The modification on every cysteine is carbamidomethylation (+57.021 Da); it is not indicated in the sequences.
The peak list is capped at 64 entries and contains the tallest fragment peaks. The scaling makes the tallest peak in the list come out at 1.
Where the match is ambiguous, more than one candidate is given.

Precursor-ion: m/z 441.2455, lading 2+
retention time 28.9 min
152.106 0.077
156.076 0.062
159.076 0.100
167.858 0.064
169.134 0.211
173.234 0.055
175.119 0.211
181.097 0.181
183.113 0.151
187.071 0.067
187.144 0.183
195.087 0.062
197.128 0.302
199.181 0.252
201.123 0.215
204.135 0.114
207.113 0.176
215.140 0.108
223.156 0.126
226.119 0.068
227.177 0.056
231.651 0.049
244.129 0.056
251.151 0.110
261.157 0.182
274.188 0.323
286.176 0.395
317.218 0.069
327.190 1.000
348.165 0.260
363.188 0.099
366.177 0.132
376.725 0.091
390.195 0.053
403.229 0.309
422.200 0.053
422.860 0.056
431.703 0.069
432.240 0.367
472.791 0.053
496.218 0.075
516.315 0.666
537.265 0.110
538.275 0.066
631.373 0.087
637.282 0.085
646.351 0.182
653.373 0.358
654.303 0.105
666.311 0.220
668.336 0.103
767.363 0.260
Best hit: EVHIEVR
Est. probability: 0.99
Bonds covered: 6 of 6; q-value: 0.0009; Source protein: D-3-phosphoglycerate dehydrogenase (serA, O67741); Protein positions: 356-362; Precursor neutral mass: 880.476 Da; Residues whose order the peaks leave open: none
Peak labels:
152.106 0.077 [?]
156.076 0.062 [?]
159.076 0.100 [?]
167.858 0.064 [?]
169.134 0.211 [?]
173.234 0.055 [?]
175.119 0.211 [y1]
181.097 0.181 [?]
183.113 0.151 [?]
187.071 0.067 [?]
187.144 0.183 [?]
195.087 0.062 [?]
197.128 0.302 [?]
199.181 0.252 [?]
201.123 0.215 [a2]
204.135 0.114 [?]
207.113 0.176 [?]
215.140 0.108 [?]
223.156 0.126 [HI-CO internal]
226.119 0.068 [?]
227.177 0.056 [?]
231.651 0.049 [?]
244.129 0.056 [?]
251.151 0.110 [HI internal]
261.157 0.182 [?]
274.188 0.323 [y2]
286.176 0.395 [?]
317.218 0.069 [?]
327.190 1.000 [y5 2+]
348.165 0.260 [b3-H2O]
363.188 0.099 [?]
366.177 0.132 [b3]
376.725 0.091 [y6 2+]
390.195 0.053 [?]
403.229 0.309 [y3]
422.200 0.053 [?]
422.860 0.056 [?]
431.703 0.069 [?]
432.240 0.367 [parent-H2O 2+]
472.791 0.053 [?]
496.218 0.075 [?]
516.315 0.666 [y4]
537.265 0.110 [?]
538.275 0.066 [?]
631.373 0.087 [?]
637.282 0.085 [?]
646.351 0.182 [?]
653.373 0.358 [y5]
654.303 0.105 [?]
666.311 0.220 [?]
668.336 0.103 [?]
767.363 0.260 [?]

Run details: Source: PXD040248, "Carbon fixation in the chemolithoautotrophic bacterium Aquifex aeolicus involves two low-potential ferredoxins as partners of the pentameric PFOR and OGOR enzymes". The sample is from Aquifex aeolicus. The sample: strain: VF5; material: cells; medium: SME mineral medium with H2/CO2 and thiosulfate; time: late exponential phase; extract: soluble fraction. Proteolytic enzyme: trypsin. Fragmentation by HCD; spectra measured on Q Exactive.